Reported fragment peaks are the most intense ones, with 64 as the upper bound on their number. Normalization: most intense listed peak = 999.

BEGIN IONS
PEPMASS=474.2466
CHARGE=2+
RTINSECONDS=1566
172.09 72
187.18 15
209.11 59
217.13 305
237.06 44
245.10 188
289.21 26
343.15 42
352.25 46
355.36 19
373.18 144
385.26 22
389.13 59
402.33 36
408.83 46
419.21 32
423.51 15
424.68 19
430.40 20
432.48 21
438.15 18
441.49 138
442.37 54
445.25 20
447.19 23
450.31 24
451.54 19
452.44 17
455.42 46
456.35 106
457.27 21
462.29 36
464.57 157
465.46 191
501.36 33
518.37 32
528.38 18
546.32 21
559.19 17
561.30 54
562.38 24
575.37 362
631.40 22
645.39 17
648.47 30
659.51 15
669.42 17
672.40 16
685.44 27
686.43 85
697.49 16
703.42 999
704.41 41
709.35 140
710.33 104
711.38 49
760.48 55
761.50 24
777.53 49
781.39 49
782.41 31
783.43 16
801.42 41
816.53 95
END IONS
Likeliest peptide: MIQGEIEK - 0.99
Modified residues: none
Mass error: -0.8 ppm
Share of listed intensity explained: 59%
Backbone bonds with an ion: 7 of 7
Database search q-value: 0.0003
Measured neutral mass: 946.479 Da
Ion assignments:
703.42: y6
575.37: y5
217.13: a2
465.46: p-H2O++
245.10: b2
373.18: b3
816.53: y7
686.43: y6-NH3
389.13: y3
352.25: y6++
408.83: y7++
704.41: y6 isotope
801.42: b7
501.36: y4-NH3
518.37: y4
685.44: y6-H2O
672.40: b6

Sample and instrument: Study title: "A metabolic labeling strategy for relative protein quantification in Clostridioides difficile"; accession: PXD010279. Sample origin: Clostridioides difficile 630. Experimental condition: strain: 630Δerm; material: cells; extract: cytosolic protein fraction; medium: brain heart infusion (BHI) complex medium; time: late exponential phase; internal standard: 15N-labelled cells grown on 15N-CDCM. The digesting enzyme was trypsin. Instrument used: LTQ Orbitrap Velos. Fragmentation used: CID. Fragment m/z values are accurate only to about 0.5.